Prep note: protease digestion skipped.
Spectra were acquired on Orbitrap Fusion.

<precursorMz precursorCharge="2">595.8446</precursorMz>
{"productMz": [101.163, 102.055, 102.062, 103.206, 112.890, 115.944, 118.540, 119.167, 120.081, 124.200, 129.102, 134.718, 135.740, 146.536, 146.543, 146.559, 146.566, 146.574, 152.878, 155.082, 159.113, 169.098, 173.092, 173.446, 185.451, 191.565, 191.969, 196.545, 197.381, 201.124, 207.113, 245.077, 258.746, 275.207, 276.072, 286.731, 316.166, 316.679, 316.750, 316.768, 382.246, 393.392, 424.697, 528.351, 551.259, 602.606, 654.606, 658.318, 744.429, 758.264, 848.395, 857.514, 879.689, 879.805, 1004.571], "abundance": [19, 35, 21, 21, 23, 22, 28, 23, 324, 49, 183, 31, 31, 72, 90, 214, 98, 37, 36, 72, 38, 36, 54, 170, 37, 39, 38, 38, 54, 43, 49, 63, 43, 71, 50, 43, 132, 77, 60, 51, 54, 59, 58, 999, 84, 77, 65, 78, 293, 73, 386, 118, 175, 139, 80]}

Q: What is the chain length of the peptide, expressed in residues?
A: Its length is 11 residues.

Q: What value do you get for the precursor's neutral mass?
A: From (m/z − 1.00728) × 2 we get 1189.675 Da.

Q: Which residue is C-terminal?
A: Lysine, written K.

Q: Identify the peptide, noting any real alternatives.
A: VSFITDPGVKK
Estimated confidence: 99%

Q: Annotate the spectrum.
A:
y5	528.35
immonium F	120.08
y7	744.43
y1-H2O	129.10
b3-H2O	316.17
y8	857.51
y9	1004.57
y2	275.21
int. PGVK	382.25
a2	159.11
b2-H2O	169.10

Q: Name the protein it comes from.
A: Heat shock 70 kDa protein 12A (HSPA12A, O43301), residues 610 to 620.

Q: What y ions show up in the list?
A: y2, y5, y7, y8 and y9.

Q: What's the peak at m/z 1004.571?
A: The peak at m/z 1004.571 is the ion y9, which here means the last 9 residues (FITDPGVKK), charge 1+.